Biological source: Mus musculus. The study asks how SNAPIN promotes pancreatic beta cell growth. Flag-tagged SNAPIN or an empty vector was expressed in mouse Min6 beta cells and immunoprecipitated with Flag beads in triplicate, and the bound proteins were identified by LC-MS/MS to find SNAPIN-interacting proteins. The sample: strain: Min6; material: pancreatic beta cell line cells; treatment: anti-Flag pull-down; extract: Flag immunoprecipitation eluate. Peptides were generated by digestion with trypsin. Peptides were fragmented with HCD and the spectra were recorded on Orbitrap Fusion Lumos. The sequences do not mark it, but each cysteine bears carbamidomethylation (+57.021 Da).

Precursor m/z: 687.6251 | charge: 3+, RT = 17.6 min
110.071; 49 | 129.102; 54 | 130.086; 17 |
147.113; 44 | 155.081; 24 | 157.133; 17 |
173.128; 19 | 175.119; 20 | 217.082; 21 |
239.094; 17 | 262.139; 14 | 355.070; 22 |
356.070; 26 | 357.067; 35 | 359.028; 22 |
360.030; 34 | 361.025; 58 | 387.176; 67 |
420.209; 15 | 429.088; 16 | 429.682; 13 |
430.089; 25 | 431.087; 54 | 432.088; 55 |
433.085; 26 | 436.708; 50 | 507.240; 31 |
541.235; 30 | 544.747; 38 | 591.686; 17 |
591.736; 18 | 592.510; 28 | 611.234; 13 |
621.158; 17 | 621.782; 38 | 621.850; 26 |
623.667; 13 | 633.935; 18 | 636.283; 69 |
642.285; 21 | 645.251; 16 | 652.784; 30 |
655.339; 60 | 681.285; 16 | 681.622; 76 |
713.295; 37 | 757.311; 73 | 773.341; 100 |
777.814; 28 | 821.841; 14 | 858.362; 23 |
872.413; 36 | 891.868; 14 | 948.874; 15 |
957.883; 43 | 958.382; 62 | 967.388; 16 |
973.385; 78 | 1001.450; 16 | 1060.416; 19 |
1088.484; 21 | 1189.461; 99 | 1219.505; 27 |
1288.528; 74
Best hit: (pyro)-QRGSETDTDSEVHESASDK [99%]
Modified residues: cyclisation to pyroglutamate on the N-terminus
Formula: C80H125N25O39
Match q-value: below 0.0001
Protein match: Protein PRRC2C (Prrc2c, Q3TLH4)
Residues: 1233-1251
Protein's organism: Mus musculus
Residues whose order the peaks leave open: Q1-E5, A16-S17
Marked peaks: 773.341 -> y7, 1189.461 -> b11, 973.385 -> b9, 681.622 -> parent-H2O³⁺, 1288.528 -> b12, 757.311 -> b7, 636.283 -> y6, 387.176 -> y7²⁺, 958.382 -> b18²⁺ M+1, 129.102 -> y1-H2O, 436.708 -> y8²⁺, 110.071 -> imm(H), 147.113 -> y1, 957.883 -> b18²⁺, 544.747 -> y10²⁺, 713.295 -> b13²⁺, 872.413 -> y8, 507.240 -> y5, 541.235 -> b5, 652.784 -> y12²⁺, 777.814 -> b14²⁺, 858.362 -> b8, 1088.484 -> y10, 642.285 -> b6, 217.082 -> SE internal, 1060.416 -> b10, 130.086 -> y1-NH3, 1001.450 -> y9, 948.874 -> b18-H2O²⁺, 420.209 -> y4, 262.139 -> y2, 429.682 -> b8²⁺